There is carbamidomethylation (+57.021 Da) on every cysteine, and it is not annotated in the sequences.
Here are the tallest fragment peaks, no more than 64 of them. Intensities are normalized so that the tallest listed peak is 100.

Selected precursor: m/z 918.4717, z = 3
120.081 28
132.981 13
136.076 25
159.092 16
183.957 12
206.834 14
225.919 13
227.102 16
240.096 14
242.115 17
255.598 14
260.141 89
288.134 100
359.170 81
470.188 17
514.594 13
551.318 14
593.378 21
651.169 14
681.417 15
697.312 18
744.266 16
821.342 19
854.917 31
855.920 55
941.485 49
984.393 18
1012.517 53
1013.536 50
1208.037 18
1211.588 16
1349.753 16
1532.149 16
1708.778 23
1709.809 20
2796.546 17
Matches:
1. TWALTTAVSIPEQDNIACTSPHVLK at M+1, 90%
Modified residues: only the fixed ones | Share of listed intensity explained: 50% | Bonds covered: 6 of 24 | Species: Homo sapiens | Observed mass: 2752.393 Da (M+1 peak)
Ion assignments:
  593.38 y5
  941.49 y8
  1012.52 y9
  854.92 y15^2+
  288.13 b2
  359.17 b3
  260.14 a2
  227.10 internal-PE
  470.19 internal-PEQD
  697.31 internal-PEQDNI
  159.09 immonium W

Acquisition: Sampled organism(s): Homo sapiens. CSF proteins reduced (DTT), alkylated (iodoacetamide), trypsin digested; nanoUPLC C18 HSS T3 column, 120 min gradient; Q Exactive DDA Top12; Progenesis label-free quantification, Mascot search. Recorded for this sample: material: cerebrospinal fluid; method: label-free nanoLC-MS/MS, Q Exactive DDA Top12. The spectra were recorded with HCD fragmentation.